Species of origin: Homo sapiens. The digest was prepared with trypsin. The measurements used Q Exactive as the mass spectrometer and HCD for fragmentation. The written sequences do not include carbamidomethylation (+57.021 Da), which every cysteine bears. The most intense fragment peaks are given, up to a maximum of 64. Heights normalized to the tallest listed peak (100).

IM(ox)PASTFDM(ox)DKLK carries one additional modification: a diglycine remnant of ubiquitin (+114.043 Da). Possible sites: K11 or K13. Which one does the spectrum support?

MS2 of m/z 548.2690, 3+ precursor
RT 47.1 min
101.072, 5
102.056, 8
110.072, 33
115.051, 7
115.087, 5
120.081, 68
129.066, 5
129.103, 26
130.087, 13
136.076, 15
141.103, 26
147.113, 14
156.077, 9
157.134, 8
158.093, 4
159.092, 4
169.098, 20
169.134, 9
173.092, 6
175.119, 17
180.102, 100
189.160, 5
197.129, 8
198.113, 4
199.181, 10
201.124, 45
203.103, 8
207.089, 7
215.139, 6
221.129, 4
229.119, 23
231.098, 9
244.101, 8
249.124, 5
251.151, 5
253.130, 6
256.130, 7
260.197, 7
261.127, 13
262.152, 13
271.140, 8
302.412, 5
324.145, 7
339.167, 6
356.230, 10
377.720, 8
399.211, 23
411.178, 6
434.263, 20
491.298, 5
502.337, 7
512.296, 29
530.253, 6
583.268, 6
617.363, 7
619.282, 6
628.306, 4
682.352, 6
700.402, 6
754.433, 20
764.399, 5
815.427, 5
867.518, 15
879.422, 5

The site is K11, that is, IM(ox)PASTFDM(ox)DK(gg)LK. y1 at 147.113 and y2 at 260.197 can be matched with the modification on K11, but not with it on K13.

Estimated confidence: 99%
Peak assignments: 120.081 (imm(F)), 129.103 (y1-H2O), 130.087 (y1-NH3), 147.113 (y1), 197.129 (b2-CH4SO), 260.197 (y2), 261.127 (b2), 502.337 (y3), 617.363 (y4), 700.402 (y5-CH4SO), 764.399 (y5), 815.427 (y6-CH4SO), 879.422 (y6)